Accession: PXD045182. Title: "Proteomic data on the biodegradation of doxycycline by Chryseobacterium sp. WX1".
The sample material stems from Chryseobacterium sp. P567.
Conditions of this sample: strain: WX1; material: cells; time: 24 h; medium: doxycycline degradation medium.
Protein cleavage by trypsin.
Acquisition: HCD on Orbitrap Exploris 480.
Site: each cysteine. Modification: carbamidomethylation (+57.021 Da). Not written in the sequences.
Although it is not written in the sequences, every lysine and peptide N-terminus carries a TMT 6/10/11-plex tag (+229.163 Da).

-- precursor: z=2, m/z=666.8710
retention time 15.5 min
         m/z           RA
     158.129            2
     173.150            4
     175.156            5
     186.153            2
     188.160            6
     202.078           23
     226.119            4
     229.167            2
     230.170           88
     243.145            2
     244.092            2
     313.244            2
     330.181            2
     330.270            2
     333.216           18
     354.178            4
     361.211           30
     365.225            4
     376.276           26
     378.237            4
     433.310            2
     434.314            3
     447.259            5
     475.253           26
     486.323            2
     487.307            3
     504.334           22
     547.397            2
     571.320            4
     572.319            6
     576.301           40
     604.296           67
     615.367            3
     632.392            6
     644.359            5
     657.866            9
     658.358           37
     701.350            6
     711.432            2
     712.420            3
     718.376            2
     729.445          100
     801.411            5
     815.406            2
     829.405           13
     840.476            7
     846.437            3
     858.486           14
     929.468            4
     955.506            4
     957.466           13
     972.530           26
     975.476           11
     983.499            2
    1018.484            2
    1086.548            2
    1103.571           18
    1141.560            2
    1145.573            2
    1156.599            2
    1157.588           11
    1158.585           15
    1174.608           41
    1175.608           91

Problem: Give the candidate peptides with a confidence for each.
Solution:
1) MNEPQQK: very strong

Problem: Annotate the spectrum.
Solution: int(PQ) = 226.119 | intact tag = 230.170 | int(NE) = 244.092 | a(1)+ = 333.216 | int(PQQ) = 354.178 | b(1)+ = 361.211 | y(4)++ = 365.225 | y(1)+ = 376.276 | a(2)+ = 447.259 | b(2)+ = 475.253 | y(2)-H2O+ = 486.323 | y(2)-NH3+ = 487.307 | y(2)+ = 504.334 | a(3)+ = 576.301 | b(3)+ = 604.296 | y(3)-NH3+ = 615.367 | y(3)+ = 632.392 | prec-H2O++ = 657.866 | prec-NH3++ = 658.358 | b(4)+ = 701.350 | y(4)-H2O+ = 711.432 | y(4)-NH3+ = 712.420 | y(4)+ = 729.445 | a(5)+ = 801.411 | b(5)+ = 829.405 | y(5)-H2O+ = 840.476 | y(5)+ = 858.486 | a(6)+ = 929.468 | y(6)-NH3+ = 955.506 | b(6)+ = 957.466 | y(6)+ = 972.530

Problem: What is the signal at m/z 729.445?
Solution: Identity of m/z 729.445: y(4)+ - the last 4 residues (PQQK), charge 1+.